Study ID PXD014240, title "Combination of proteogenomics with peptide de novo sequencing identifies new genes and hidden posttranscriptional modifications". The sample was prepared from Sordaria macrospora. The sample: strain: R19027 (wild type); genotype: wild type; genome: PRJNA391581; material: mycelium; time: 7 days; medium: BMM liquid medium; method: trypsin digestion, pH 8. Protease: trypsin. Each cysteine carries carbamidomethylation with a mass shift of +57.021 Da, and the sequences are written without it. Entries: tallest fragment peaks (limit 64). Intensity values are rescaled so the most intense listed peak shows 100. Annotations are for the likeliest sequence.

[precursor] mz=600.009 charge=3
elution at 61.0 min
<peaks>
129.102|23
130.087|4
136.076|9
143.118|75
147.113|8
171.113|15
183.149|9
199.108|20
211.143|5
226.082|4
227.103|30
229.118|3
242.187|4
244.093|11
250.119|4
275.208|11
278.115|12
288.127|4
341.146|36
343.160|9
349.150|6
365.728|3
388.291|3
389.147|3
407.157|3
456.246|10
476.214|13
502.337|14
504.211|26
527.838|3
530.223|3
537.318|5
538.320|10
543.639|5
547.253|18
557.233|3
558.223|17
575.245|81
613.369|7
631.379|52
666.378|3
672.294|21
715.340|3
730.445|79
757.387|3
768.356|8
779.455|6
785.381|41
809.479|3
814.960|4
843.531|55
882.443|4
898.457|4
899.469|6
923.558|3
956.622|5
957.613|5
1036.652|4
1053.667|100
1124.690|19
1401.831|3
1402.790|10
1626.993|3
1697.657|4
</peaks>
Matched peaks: {"129.10": "y1-18", "130.09": "y1-17", "136.08": "imm. Y", "143.12": "a2", "147.11": "y1", "171.11": "b2", "183.15": "LP-28 internal", "199.11": "PE-28 internal", "211.14": "LP internal", "226.08": "EN-18 internal", "227.10": "PE internal", "229.12": "VE internal", "242.19": "IK internal", "244.09": "EN internal", "250.12": "NY-28 internal", "275.21": "y2", "278.12": "NY internal", "341.15": "PEN internal", "343.16": "VEN internal", "349.15": "NYA internal", "365.73": "y6^2+", "388.29": "y3", "389.15": "ENY-18 internal", "407.16": "ENY internal", "456.25": "LVEN internal", "502.34": "y4", "504.21": "PENY internal", "575.25": "PENYA internal", "613.37": "y5-18", "631.38": "y5", "730.45": "y6", "843.53": "y7", "956.62": "y8", "1036.65": "y9-17", "1053.67": "y9"}
Peptide matches:
1. GLPENYAPLLVENIKK	confident, 99%
Elemental formula: C83H136N20O24
Theoretical neutral mass: 1797.0036 Da
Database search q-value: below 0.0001
Organism: Sordaria macrospora
Precursor neutral mass: 1797.005 Da